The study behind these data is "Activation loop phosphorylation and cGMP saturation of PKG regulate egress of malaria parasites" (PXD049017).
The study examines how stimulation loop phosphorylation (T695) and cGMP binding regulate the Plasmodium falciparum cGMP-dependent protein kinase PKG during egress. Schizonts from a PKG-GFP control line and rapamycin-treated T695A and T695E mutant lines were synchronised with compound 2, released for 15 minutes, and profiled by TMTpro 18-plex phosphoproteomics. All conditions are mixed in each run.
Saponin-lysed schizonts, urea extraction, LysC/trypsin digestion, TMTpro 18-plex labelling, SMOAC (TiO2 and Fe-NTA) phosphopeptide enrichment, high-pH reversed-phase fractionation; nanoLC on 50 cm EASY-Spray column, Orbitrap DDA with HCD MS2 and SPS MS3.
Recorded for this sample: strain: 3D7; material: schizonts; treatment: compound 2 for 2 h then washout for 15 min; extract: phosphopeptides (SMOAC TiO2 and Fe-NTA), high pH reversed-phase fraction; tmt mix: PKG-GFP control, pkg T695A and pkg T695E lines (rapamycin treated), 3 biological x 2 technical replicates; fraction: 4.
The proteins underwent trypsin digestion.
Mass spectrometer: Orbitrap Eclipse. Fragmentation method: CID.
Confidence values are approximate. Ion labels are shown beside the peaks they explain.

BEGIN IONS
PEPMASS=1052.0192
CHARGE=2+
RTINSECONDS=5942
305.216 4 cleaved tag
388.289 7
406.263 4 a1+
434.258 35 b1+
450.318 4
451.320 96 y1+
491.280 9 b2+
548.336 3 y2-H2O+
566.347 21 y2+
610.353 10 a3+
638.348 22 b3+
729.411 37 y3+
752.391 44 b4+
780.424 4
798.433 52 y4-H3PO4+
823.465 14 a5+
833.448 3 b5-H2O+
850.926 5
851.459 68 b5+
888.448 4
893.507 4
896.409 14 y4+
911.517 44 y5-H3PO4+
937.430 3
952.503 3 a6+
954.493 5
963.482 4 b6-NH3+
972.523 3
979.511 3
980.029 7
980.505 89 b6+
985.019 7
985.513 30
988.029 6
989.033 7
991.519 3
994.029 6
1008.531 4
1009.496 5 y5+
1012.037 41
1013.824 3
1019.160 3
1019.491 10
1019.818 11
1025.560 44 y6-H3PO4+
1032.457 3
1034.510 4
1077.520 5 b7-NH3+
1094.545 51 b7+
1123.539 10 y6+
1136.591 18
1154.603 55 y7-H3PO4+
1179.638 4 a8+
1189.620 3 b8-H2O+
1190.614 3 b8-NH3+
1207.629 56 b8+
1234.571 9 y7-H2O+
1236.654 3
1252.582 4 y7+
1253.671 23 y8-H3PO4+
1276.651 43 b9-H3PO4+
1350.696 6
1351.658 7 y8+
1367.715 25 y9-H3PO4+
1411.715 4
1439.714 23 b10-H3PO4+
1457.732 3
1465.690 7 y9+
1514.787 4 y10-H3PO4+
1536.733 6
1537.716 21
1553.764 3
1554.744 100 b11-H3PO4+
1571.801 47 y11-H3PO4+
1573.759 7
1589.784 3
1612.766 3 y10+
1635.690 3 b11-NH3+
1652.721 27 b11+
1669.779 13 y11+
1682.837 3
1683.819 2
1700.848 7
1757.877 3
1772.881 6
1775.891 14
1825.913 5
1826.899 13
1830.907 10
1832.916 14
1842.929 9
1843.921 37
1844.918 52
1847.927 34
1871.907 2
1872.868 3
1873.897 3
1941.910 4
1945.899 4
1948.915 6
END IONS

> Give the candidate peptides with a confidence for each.
(tmtpro)-EGFNVENLS(ph)YDK(tmtpro)
Estimated probability: 99%